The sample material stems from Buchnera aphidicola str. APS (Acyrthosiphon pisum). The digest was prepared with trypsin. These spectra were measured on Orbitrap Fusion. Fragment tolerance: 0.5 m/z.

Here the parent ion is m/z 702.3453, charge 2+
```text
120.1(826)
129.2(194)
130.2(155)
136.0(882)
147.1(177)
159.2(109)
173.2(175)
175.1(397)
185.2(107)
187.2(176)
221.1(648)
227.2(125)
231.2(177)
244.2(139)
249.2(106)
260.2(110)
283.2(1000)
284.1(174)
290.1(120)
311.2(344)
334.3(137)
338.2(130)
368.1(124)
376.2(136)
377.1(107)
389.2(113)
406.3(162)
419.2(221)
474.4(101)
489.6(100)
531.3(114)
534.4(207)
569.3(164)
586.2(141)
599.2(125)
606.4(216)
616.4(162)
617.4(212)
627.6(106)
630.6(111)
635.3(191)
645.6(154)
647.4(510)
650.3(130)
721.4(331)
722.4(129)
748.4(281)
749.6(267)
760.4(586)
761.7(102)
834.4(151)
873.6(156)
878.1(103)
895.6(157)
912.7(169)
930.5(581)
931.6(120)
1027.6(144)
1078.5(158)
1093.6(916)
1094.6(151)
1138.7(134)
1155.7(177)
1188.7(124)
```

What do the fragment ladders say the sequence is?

The precursor has m/z 702.3453 and charge 2+, which gives a neutral mass of 1402.676 Da.

y ions read from the C-terminal end; the starting point is water plus a proton (19.018):
y1 175.1: +156.1 = R
y2 290.1: +115.0 = D
y3 419.2: +129.1 = E
y4 534.4: +115.2 = D
y5 647.4: +113.0 = L/I
y6 760.4: +113.0 = L/I
y7 873.6: +113.2 = L/I
y8 930.5: +56.9 = G
y9 1093.6: +163.1 = Y
Beyond the last y ion, up to the whole peptide (MH+): 310.1 = a gap that may be F + Y, or M(+15.99) + Y (this step gives no order)

Here is the b series, read from the N-terminus and starting from a proton (1.007):
b2 311.2: +310.2 = a gap that may be F + Y, or M(+15.99) + Y (this step gives no order)
b3 474.4: +163.2 = Y
b4 531.3: +56.9 = G

That gives [310.2]YGLLLDEDR; these steps do not settle the rest. Leu and Ile weigh the same, so both are written L.

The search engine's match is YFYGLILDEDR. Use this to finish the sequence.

- YF: calculated 310.132, observed 310.2
Peptide mass: 1402.677 Da (calculated).

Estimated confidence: very high
Annotated peaks: 120.1 [Imm-F], 175.1 [y1], 283.2 [a2], 290.1 [y2], 311.2 [b2], 419.2 [y3], 474.4 [b3], 531.3 [b4], 534.4 [y4], 647.4 [y5], 760.4 [y6], 873.6 [y7], 930.5 [y8], 931.6 [y8 isotope], 1093.6 [y9], 1094.6 [y9 isotope]